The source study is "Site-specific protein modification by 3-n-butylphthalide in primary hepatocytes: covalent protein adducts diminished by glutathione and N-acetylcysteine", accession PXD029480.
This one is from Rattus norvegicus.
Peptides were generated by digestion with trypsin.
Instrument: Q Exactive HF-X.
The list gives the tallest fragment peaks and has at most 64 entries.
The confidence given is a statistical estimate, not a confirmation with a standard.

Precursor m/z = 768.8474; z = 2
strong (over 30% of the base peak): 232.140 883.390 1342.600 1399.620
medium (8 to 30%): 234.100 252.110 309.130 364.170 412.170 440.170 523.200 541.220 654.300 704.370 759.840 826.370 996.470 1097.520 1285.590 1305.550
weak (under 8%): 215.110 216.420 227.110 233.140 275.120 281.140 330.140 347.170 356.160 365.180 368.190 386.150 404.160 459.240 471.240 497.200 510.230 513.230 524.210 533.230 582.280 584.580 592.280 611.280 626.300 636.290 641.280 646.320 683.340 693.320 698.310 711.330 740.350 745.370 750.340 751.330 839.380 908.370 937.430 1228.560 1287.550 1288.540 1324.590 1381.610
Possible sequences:
1. HGGGMTLGGASTYDGR | 99%
Mods: none; Theoretical neutral mass: 1535.6787 Da; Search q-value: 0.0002; Species: Rattus norvegicus; Precursor neutral mass: 1535.680 Da
Fragment matches: {"215.110": "y2-NH3", "232.140": "y2", "234.100": "b3-H2O", "252.110": "b3", "309.130": "b4", "330.140": "y3-NH3", "347.170": "y3", "356.160": "b8++", "440.170": "b5", "510.230": "y4", "523.200": "b6-H2O", "541.220": "b6", "611.280": "y5", "636.290": "b7-H2O", "654.300": "b7", "693.320": "b8-H2O", "698.310": "y6", "711.330": "b8", "750.340": "b9-H2O", "751.330": "y7-H2O", "759.840": "p-H2O++", "826.370": "y8", "839.380": "b10", "883.390": "y9", "996.470": "y10", "1097.520": "y11", "1228.560": "y12", "1285.590": "y13", "1287.550": "b14-H2O", "1305.550": "b14", "1324.590": "y14-H2O", "1342.600": "y14", "1381.610": "y15-H2O", "1399.620": "y15"}